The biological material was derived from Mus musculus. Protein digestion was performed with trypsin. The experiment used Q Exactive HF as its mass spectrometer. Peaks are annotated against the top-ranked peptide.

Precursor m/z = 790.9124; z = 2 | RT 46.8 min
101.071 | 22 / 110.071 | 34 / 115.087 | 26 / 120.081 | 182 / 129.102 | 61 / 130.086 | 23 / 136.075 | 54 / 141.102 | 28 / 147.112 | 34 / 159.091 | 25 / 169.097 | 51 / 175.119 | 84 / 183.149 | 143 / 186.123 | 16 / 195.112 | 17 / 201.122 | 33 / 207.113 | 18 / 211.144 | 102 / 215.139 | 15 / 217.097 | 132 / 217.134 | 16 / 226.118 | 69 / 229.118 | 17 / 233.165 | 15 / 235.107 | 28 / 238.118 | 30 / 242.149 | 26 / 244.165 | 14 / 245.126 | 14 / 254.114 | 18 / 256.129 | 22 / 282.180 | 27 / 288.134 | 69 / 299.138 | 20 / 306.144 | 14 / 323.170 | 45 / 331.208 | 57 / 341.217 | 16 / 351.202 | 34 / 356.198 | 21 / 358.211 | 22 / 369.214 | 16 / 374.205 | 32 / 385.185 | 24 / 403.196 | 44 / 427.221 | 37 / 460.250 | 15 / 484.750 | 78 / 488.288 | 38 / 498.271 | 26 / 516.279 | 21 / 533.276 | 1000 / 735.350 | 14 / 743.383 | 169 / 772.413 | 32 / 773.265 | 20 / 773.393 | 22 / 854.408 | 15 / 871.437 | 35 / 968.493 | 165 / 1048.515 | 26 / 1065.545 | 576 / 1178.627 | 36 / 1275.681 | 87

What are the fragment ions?
533.276 y(9)^2+, 1065.545 y(9), 120.081 imm. F, 743.383 y(6), 968.493 y(8), 183.149 internal PL-CO, 217.097 b(2)-H2O, 211.144 internal PL, 1275.681 y(11), 175.119 y(1), 484.750 y(8)^2+, 288.134 b(3)-H2O, 226.118 internal PQ, 331.208 y(3), 169.097 internal AP, 323.170 internal PPQ, 403.196 b(4), 488.288 a(5), 427.221 y(7)-H2O^2+, 1178.627 y(10), 871.437 y(7), 238.118 internal SAP-H2O, 141.102 internal AP-CO, 235.107 b(2), 282.180 internal APL, 498.271 b(5)-H2O, 1048.515 y(9)-NH3, 159.091 imm. W, 385.185 b(4)-H2O, 256.129 internal SAP, 101.071 imm. Q, 516.279 b(5), 207.113 a(2), 195.112 internal PP, 369.214 internal SAPL, 854.408 y(7)-NH3, 460.250 y(4), 306.144 b(3)

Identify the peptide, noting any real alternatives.
  FSAPLPPQPWEGVR (confident)

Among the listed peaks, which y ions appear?
y1, y3, y4, y6, y7, y8, y9, y10 and y11.